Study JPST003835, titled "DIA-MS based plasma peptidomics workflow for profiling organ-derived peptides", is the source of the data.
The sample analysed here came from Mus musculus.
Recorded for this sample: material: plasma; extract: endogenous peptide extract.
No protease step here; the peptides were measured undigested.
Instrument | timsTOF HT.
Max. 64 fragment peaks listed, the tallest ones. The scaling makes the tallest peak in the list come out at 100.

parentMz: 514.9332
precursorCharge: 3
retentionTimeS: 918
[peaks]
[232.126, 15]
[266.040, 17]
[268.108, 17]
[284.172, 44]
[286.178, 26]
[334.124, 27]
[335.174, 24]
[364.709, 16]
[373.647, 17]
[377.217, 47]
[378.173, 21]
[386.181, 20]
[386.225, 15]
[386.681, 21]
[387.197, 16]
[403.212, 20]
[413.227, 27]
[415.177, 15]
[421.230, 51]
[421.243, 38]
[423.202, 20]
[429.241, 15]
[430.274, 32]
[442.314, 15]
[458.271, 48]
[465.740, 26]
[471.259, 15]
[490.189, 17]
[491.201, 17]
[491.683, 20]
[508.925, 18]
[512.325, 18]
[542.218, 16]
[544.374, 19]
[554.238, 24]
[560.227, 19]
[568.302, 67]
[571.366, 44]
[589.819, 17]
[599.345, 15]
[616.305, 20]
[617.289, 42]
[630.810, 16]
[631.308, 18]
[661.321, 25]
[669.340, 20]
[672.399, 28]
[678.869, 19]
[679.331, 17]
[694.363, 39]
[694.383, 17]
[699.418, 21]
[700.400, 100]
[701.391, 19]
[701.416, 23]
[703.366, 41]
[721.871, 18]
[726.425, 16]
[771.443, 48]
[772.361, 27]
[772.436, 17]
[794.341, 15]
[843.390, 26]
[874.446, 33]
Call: TSRLLEACTFHKH (secure, 99%)
Modifications: none
Theoretical neutral mass: 1541.7773 Da
Precursor error: +0.3 ppm
Backbone bonds with an ion: 9 of 12
Species: Mus musculus
Annotated peaks:
284.172 → y2
286.178 → b5²⁺
335.174 → y5²⁺
377.217 → b7-H2O²⁺
378.173 → y6-NH3²⁺
386.181 → internal-TFH
386.225 → b7²⁺
386.681 → y6²⁺
413.227 → internal-FHK
421.230 → y3
458.271 → b4
508.925 → parent-H2O³⁺
568.302 → y4
571.366 → b5
669.340 → y5
694.363 → b12²⁺
700.400 → b6
771.443 → b7
772.361 → y6
843.390 → y7
874.446 → b8